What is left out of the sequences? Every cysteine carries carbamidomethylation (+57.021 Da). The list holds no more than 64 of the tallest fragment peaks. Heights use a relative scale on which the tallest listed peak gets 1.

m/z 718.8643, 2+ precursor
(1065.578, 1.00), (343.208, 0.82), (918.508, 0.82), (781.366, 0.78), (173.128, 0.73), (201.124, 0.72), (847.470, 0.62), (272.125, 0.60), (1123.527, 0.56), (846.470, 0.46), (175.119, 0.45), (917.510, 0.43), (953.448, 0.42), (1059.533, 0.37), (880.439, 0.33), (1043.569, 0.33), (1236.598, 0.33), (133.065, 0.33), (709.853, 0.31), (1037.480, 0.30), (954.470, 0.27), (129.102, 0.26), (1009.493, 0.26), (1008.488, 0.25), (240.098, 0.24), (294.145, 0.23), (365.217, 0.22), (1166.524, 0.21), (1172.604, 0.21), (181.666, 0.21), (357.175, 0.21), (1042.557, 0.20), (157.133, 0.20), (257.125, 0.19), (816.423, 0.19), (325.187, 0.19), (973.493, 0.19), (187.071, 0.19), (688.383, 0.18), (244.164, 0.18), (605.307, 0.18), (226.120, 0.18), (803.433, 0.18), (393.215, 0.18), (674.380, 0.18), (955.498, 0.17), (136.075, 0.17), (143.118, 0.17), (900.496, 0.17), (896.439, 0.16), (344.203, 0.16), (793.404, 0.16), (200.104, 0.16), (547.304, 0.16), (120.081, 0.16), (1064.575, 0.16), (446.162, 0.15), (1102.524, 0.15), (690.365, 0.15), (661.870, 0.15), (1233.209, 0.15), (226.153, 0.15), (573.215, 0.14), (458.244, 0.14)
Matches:
1. TVLDQVSM(ox)GFPAR: near certain, 99%
Formula: C62H101N17O20S
Precursor error: +0.8 ppm
Explained intensity: 33%
Backbone bonds with an ion: 8 of 12
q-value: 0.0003
Protein match: Phosphate import ATP-binding protein PstB 2 (pstB2, P9WQK9)
Precursor neutral mass: 1435.714 Da
Order taken from the database: T1-V2, S7-M8, G9-F10, P11-A12
Peak labels: imm. F (120.081); a2 (173.128); y1 (175.119); b2 (201.124); y3 (343.208); int(LDQ) (357.175); y5 (547.304); prec-H2O++ (709.853); y7 (781.366); y8 (880.439); y9 (1008.488); y9 isotope (1009.493); y10 (1123.527); y11-CH4SO (1172.604); y11 (1236.598)
Likely also present: VGDVFAGTVVVSER (2+), giving b3 (272.125); y8 (846.470); y9 (917.510); y10 (1064.575)

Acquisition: organism=Mycobacterium tuberculosis H37Rv. Proteins were cut into peptides with trypsin. The data come from Orbitrap Eclipse.